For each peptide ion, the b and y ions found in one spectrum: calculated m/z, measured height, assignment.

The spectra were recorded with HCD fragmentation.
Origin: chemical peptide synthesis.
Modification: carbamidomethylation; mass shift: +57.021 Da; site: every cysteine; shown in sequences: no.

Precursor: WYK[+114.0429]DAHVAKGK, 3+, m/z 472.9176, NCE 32
615.833|100 <y_10++>
534.301|85 <y_9++>
403.266|74 <y_4>
502.335|70 <y_5>
204.134|65 <y_2>
355.719|56 <y_7++>
825.458|46 <y_8>
332.229|28 <y_3>
320.200|24 <y_6++>
710.431|21 <y_7>
639.394|19 <y_6>
413.233|16 <y_8++>
147.113|13 <y_1>
592.288|13 <b_3>
707.315|9 <b_4>
350.150|7 <b_2>
915.411|4 <b_6>
1067.596|3 <y_9>

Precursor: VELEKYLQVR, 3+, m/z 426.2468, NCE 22
524.811|100 <y_8++>
589.332|53 <y_9++>
229.118|26 <b_2>
403.748|11 <y_6++>
468.269|9 <y_7++>
678.393|7 <y_5>
402.246|6 <y_3>
515.330|6 <y_4>
806.488|3 <y_6>
274.187|2 <y_2>
175.119|1 <y_1>

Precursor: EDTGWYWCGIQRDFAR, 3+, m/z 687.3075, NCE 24
736.349|100 <y_11++>
654.817|53 <y_10++>
857.899|22 <y_13++>
829.388|18 <y_12++>
561.777|16 <y_9++>
908.423|15 <y_14++>
245.077|6 <b_2>
481.762|5 <y_8++>
589.225|3 <b_5>
965.936|3 <y_15++>
393.224|2 <y_3>
396.709|2 <y_6++>
346.124|1 <b_3>
403.146|1 <b_4>
752.289|1 <b_6>

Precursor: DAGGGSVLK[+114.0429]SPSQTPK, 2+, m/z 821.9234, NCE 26
744.389|100 <y_7>
986.527|82 <y_8>
1099.611|72 <y_9>
657.357|53 <y_6>
899.458|47 <b_9>
728.891|34 <y_14++>
244.166|26 <y_2>
544.236|21 <b_7>
1198.679|20 <y_10>
1399.681|13 <b_14>
700.381|12 <y_13++>
345.213|11 <y_3>
764.410|11 <y_15++>
445.168|9 <b_6>
671.870|9 <y_12++>
1285.711|8 <y_11>
358.136|6 <b_5>
550.309|6 <y_9++>
599.843|5 <y_10++>
1342.733|5 <y_12>
560.304|4 <y_5>
643.359|4 <y_11++>
1298.634|4 <b_13>
493.767|3 <y_8++>
187.071|2 <b_2>